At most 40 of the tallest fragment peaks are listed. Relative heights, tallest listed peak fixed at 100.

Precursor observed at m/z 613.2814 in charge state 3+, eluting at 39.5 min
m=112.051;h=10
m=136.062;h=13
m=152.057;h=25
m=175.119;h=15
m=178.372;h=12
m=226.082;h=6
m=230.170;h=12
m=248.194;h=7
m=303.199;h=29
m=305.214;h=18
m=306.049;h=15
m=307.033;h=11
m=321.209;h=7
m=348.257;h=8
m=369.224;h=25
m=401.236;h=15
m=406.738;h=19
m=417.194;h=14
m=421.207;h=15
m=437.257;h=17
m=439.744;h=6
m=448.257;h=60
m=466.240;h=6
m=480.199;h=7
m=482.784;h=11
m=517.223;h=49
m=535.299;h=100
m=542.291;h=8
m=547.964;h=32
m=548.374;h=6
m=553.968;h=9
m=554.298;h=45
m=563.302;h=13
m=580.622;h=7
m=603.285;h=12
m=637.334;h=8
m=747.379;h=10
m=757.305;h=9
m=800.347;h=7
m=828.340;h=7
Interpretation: [TMTpro]-VRHDT[Phospho]PDPS[Phospho]PPR
Match probability: 90%
Other contenders: none close
Molecular formula: C66[13C]7H119N21[15N]2O28P2; Theoretical neutral mass: 1836.8246 Da; Precursor mass error: -1.2 ppm; Matched intensity: 45%; Protein match: BUD13 homolog (Bud13, Q8R149); Protein positions: 218-229; Species: Mus musculus; Observed mass: 1836.822 Da; Stretches of unproven order: V1-D4, T5-D7, P8-S9
Marked peaks: [(175.119, "y1"), (305.214, "intact tag"), (369.224, "y3"), (406.738, "b4^2"), (448.257, "b5-98^2"), (535.299, "y5-98"), (554.298, "b7-98^2"), (580.622, "prec-98^3"), (603.285, "b7^2"), (747.379, "y7-98"), (828.340, "y7-17")]

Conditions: Sample organism: Mus musculus. Conditions of this sample: material: pancreas tissue; extract: phosphopeptide enrichment (Fe-NTA). Protein digestion was performed with trypsin. These are HCD spectra acquired on Orbitrap Fusion Lumos.